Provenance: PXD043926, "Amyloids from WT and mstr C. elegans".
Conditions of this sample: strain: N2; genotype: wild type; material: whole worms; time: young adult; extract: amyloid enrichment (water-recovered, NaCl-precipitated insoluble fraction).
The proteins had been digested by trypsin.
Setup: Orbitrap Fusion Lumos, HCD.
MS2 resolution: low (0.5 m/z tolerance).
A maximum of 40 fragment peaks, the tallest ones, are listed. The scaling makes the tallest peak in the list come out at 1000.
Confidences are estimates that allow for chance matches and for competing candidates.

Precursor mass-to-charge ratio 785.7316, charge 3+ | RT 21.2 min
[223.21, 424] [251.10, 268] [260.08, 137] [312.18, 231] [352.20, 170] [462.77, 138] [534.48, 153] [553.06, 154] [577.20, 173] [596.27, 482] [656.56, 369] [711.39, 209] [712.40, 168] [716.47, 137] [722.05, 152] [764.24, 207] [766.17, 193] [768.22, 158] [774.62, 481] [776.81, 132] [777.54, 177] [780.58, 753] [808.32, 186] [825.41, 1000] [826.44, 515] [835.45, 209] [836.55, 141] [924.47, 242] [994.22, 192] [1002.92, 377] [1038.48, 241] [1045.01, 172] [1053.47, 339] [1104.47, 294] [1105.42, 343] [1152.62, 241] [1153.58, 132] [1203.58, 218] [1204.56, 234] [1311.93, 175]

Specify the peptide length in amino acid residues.
21 residues.

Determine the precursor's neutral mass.
2354.173 Da = 3 × (m/z − 1.00728).

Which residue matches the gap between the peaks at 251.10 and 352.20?
The gap is 101.10, which matches threonine (T), residue mass 101.05.

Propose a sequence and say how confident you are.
{"SYTPVREISAVNNVNDGNLHR": "very high, 99%"}

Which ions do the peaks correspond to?
312.18 is y(2)+ | 596.27 is y(5)+ | 711.39 is y(6)+ | 825.41 is y(7)+ | 924.47 is y(8)+ | 462.77 is y(8)++ | 1038.48 is y(9)+ | 1152.62 is y(10)+ | 577.20 is y(10)++ | 1002.92 is y(18)++ | 1053.47 is y(19)++ | 251.10 is b(2)+ | 352.20 is b(3)+ | 1104.47 is b(10)+ | 553.06 is b(10)++ | 1203.58 is b(11)+ | 716.47 is b(13)++ | 766.17 is b(14)++ | 808.32 is y(7)-NH3+ | 223.21 is a(2)+ | 1153.58 is y(10)+ iso1

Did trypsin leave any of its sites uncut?
The missed-cleavage count is 1, with no cut after R6.

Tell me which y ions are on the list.
y2, y5, y6, y7, y8, y9, y10, y18 and y19.

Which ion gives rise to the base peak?
The ion at m/z 825.41 is y(7)+, corresponding to the last 7 residues (NDGNLHR), charge 1+.